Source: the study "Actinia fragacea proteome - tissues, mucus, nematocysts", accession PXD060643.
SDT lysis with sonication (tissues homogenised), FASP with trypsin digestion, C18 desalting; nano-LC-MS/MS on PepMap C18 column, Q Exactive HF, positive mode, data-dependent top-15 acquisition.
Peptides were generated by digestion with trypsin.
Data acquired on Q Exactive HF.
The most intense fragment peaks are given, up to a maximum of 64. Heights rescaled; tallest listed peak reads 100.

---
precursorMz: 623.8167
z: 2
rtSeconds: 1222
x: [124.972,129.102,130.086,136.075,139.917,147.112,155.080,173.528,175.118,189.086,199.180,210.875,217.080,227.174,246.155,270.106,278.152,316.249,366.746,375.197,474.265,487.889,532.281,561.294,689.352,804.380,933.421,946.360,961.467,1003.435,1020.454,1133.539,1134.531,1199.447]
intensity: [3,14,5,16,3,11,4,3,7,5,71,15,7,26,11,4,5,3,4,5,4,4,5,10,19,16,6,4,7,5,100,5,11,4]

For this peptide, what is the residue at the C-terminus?
It is arginine (R).

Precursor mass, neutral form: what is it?
1245.619 Da, i.e. (m/z − 1.00728) × 2.

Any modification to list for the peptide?
No modification to report.

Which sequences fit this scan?
IISEDQSVEAR
Conf.: very high, 99%
Competing matches: none found

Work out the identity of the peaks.
175.118 y1 | 189.086 internal-SE-CO | 199.180 a2 | 217.080 internal-SE | 227.174 b2 | 246.155 y2 | 375.197 y3 | 474.265 y4 | 561.294 y5 | 689.352 y6 | 804.380 y7 | 933.421 y8 | 1003.435 y9-NH3 | 1020.454 y9 | 1133.539 y10

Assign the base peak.
The peak at m/z 1020.454 belongs to y9, i.e. the last 9 residues (SEDQSVEAR), charge 1+.

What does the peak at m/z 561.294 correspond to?
m/z 561.294 is due to y5, that is, the last 5 residues (SVEAR), charge 1+.